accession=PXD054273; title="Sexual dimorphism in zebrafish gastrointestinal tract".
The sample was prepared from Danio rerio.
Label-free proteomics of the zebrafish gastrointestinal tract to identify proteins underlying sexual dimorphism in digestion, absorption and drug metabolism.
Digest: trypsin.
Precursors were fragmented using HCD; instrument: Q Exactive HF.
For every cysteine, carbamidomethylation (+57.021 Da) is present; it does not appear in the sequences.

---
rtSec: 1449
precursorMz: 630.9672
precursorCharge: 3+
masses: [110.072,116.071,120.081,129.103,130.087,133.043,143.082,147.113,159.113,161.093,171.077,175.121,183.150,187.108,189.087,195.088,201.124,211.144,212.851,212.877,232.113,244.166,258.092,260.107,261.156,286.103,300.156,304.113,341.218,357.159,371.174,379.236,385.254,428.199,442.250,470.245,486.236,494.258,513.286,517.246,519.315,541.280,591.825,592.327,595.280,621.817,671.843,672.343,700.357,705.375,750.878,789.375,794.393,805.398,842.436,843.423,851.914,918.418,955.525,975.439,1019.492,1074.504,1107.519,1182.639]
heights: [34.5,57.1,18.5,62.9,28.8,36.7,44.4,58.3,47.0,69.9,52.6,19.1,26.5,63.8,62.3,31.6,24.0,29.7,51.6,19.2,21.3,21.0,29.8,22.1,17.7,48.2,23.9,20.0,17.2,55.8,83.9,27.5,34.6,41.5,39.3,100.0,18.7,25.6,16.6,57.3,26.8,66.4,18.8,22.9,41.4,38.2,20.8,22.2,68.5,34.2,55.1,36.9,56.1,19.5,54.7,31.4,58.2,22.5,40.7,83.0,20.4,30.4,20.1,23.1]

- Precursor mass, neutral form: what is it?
  A neutral mass of 1889.880 Da follows from (m/z − 1.00728) × 3.

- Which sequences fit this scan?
  - STDSTGCGGIIHADTGTIK	firm, 99%

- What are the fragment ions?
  [(110.072, "imm. H"), (129.103, "y1-H2O"), (130.087, "y1-NH3"), (133.043, "imm. C(cam)"), (147.113, "y1"), (161.093, "a2"), (171.077, "b2-H2O"), (189.087, "b2"), (201.124, "y4-NH3^2"), (286.103, "b3-H2O"), (304.113, "b3"), (341.218, "internal-GGII"), (519.315, "y5"), (591.825, "y12^2"), (592.327, "y12^2 13C"), (671.843, "y13^2"), (672.343, "y13^2 13C"), (700.357, "y14^2"), (705.375, "y7"), (750.878, "y15^2"), (794.393, "y16^2"), (842.436, "y8"), (851.914, "y17^2"), (955.525, "y9"), (1182.639, "y12")]

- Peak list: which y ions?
  y1, y5, y7, y8, y9, y12, y13, y14, y15, y16 and y17.

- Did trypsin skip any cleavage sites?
  None present.

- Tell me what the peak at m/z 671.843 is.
  What appears at m/z 671.843 is y13^2, namely the last 13 residues (CGGIIHADTGTIK), charge 2+.